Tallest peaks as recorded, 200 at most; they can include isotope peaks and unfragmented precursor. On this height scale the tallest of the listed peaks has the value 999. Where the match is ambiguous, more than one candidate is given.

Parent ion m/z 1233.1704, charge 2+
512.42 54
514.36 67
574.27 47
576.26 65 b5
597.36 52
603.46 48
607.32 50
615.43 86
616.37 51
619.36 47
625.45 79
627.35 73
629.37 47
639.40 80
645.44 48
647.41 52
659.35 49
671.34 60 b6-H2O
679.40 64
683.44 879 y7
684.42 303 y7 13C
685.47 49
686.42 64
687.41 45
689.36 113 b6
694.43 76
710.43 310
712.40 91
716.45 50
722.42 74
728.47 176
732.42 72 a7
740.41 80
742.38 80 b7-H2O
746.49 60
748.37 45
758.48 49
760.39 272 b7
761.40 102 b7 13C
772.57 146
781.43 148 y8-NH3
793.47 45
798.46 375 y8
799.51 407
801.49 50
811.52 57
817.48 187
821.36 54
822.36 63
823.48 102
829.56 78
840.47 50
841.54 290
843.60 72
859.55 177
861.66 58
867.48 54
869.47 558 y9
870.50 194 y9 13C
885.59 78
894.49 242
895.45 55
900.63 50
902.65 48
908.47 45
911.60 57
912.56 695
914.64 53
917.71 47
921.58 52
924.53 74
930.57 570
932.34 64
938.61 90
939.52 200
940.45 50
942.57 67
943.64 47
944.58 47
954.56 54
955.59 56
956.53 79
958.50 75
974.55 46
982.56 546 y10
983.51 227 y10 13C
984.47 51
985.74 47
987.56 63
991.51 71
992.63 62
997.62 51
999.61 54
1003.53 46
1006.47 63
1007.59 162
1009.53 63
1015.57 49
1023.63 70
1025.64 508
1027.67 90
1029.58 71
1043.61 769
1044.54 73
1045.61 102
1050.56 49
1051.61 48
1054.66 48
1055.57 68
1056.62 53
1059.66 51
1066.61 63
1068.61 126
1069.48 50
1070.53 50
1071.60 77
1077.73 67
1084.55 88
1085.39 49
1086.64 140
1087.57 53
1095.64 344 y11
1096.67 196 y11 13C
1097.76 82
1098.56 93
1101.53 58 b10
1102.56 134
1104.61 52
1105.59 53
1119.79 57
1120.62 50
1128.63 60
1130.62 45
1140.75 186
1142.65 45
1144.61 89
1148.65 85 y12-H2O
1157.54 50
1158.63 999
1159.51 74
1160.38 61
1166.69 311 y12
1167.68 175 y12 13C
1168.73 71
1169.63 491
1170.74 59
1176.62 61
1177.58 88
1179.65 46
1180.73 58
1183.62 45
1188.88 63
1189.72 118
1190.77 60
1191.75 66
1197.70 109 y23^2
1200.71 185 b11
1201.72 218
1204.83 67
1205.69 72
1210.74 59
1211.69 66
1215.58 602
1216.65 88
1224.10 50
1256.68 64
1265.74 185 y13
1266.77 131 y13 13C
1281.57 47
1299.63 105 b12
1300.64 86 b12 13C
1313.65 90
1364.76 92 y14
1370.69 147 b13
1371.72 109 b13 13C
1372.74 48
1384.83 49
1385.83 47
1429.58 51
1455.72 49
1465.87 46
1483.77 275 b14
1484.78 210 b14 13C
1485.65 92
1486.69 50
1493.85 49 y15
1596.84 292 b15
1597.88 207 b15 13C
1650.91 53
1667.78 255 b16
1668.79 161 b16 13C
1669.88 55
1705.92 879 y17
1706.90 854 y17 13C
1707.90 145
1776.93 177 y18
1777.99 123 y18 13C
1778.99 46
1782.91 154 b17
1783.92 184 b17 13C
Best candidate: ADFLELAPDEVVALLADPALGVAR (90%)
Chemical formula: C112H181N27O35
Matched intensity: 39%
Measured neutral mass: 2464.326 Da
Cleavage: one end was not made by the enzyme

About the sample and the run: Conditions of this sample: run type: standard; material: synthetic tryptic peptide pool. Instrument used: Orbitrap Fusion ETD. Fragmentation used: CID. Fragments were measured at unit resolution, so match them within 0.5 m/z. Material: synthetic peptides.